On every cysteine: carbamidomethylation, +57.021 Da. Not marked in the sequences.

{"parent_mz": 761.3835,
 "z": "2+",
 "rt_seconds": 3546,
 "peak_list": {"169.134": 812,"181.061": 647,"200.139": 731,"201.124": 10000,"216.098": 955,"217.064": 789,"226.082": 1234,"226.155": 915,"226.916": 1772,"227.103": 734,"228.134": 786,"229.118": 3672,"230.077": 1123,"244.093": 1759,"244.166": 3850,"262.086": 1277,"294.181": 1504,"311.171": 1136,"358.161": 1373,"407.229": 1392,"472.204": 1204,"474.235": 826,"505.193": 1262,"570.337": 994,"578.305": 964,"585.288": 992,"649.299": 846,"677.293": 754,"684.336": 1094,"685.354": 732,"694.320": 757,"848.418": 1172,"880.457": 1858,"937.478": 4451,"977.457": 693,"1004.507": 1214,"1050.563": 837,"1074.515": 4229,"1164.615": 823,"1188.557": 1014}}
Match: DIENLGPVNYYPK
Estimated confidence: 0.99
Precursor error: +0.9 ppm
Protein match: Na+/K+ ATPase beta subunit (A4LAB0)
Location: 226-238
Measured neutral mass: 1520.752 Da
Order not shown by the fragments: D1-I2, P7-V8, N9-Y10, P12-K13
Ions assigned: 200.139 is internal NL-CO, 201.124 is a2, 216.098 is internal EN-CO, 226.082 is internal EN-H2O, 226.155 is y2-H2O, 228.134 is internal NL, 229.118 is b2, 244.093 is internal EN, 244.166 is y2, 311.171 is internal PVN, 358.161 is b3, 407.229 is y3, 472.204 is b4, 474.235 is internal PVNY, 585.288 is b5, 684.336 is y5, 880.457 is y7, 937.478 is y8, 1050.563 is y9, 1164.615 is y10

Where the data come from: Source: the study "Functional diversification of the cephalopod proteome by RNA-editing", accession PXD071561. The sample is from Doryteuthis pealeii. Digestion was done with trypsin. Acquired on Orbitrap Exploris 480 with HCD.